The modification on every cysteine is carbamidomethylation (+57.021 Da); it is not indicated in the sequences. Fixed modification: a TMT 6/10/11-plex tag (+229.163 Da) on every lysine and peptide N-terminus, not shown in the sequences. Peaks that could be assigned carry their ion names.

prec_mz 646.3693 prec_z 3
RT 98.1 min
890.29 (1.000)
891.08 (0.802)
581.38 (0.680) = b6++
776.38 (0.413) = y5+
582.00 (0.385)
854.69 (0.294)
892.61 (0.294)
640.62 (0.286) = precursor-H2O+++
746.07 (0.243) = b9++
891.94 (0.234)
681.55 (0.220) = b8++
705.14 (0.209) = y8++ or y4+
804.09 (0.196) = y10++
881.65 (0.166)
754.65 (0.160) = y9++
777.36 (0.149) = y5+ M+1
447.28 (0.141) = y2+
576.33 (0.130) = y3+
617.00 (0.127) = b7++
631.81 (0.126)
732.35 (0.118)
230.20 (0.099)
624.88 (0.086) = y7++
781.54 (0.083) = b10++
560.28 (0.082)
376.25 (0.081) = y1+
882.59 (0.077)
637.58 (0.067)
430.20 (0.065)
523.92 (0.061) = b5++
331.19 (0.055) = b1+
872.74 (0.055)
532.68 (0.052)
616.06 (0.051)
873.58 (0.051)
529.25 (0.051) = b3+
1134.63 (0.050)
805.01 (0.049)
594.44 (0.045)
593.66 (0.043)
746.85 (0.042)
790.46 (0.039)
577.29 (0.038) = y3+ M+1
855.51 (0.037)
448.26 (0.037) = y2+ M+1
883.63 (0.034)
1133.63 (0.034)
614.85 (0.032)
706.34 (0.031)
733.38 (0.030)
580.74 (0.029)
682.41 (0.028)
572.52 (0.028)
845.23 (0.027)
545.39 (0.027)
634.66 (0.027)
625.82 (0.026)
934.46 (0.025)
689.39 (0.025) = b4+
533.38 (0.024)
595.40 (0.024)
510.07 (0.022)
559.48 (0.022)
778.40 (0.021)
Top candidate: TVVCKDAEEAK
Confidence: 0.99
Modified residues: only the fixed ones
Mass error: -2.4 ppm
Matched intensity: 42%
Protein match: Aspartate aminotransferase, mitochondrial (Got2, P00507)
Position in protein: 292-302
Taxon: Rattus norvegicus
Order not fixed by the main ion series: none

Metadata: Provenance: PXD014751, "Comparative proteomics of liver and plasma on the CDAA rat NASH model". Sampled organism(s): Rattus norvegicus. Conditions of this sample: strain: Han Wistar (RjHan:WI); time: 12 weeks on diet; diet: CDAA and CSAA animals mixed in one TMT plex. Digestion of the proteins employed trypsin. Acquisition: CID on Orbitrap Fusion Lumos. Low-resolution MS/MS; allow 0.5 m/z on fragment masses.